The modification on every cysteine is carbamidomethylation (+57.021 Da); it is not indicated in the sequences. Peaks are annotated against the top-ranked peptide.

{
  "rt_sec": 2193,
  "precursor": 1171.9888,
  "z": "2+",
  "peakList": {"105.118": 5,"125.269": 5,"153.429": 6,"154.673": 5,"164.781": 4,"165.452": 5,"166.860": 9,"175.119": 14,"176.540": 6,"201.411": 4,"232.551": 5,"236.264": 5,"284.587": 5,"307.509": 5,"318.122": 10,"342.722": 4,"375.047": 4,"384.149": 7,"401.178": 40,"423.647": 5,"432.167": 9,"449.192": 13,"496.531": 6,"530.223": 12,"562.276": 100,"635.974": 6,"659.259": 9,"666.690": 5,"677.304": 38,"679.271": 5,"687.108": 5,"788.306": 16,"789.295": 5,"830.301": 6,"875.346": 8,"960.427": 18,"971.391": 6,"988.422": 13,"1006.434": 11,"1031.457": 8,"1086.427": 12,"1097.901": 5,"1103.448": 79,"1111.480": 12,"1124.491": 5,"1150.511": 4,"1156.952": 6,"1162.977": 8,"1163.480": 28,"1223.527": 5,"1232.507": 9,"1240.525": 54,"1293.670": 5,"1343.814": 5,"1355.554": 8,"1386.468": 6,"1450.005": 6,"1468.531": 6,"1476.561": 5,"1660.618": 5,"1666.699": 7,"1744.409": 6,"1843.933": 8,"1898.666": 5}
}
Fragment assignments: 175.119 (y1); 449.192 (y4); 562.276 (y5); 677.304 (y6); 1111.480 (y10); 1240.525 (y11); 1355.554 (y12); 401.178 (b3); 530.223 (b4); 659.259 (b5); 788.306 (b6); 875.346 (b7); 988.422 (b8); 1103.448 (b9); 318.122 (y2-NH3); 432.167 (y4-NH3); 384.149 (b3-NH3); 971.391 (b8-NH3); 1086.427 (b9-NH3); 960.427 (a8); 1162.977 (p-H2O²⁺); 1163.480 (p-NH3²⁺)
Likeliest peptide: REDEEESLN[Deamidated]EVGYDDIGGCR, 99%
Mods: deamidation on N9
Elemental formula: C93H143N27O42S
Theoretical neutral mass: 2341.9605 Da
Precursor mass error: +1.1 ppm
Explained intensity: 69%
Backbone bonds with an ion: 12 of 19
Species: Homo sapiens
Order not fixed by the main ion series: R1-D3, V11-D14, G17-C19

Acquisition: Material from Homo sapiens was analysed. Sample conditions: clinical group: histologically normal; time: adult; material: adrenal gland; extract: basic reversed-phase peptide fractionation; method: basic reversed-phase fractionation, LTQ Orbitrap Velos; fraction: 31. The sample was digested using trypsin. Which fragmentation method? HCD.